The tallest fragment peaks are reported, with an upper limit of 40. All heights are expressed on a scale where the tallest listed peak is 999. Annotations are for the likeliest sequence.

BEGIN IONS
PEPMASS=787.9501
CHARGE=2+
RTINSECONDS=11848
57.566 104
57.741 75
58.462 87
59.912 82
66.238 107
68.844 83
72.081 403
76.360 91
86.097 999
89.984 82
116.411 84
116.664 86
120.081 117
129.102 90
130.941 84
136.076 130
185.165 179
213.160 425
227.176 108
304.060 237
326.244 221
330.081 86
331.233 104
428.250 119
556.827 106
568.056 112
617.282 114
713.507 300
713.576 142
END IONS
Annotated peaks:
72.081  imm V
86.097  imm L/I
129.102  y1-H2O+
136.076  imm Y
185.165  a2+
213.160  b2+
227.176  LI internal
326.244  b3+
331.233  y3+
Rank 1: VLISGAGNVAQYAALK
Chance of being right: 0.60
Also possible: other (0.40)
Precursor neutral mass: 1573.886 Da

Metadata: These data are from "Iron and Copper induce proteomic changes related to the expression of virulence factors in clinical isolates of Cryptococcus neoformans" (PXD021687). Derived from Cryptococcus neoformans VNI. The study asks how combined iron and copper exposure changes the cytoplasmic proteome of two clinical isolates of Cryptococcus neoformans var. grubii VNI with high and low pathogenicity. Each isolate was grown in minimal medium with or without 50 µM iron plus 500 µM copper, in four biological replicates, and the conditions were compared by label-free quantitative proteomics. Cells were broken by bead beating in lysis buffer and the cytoplasmic extract was cleaned on a concentrator gel. Proteins were reduced, alkylated and digested in-gel with trypsin. Label-free nanoLC-MS/MS was run on an EASY-nLC1000 with a Q Exactive HF. The sample: strain: clinical isolate 2807 (VNI); material: cytoplasmic protein extract of yeast cells; medium: minimal medium. Proteolysis: trypsin. Mass spectrometer: Q Exactive HF.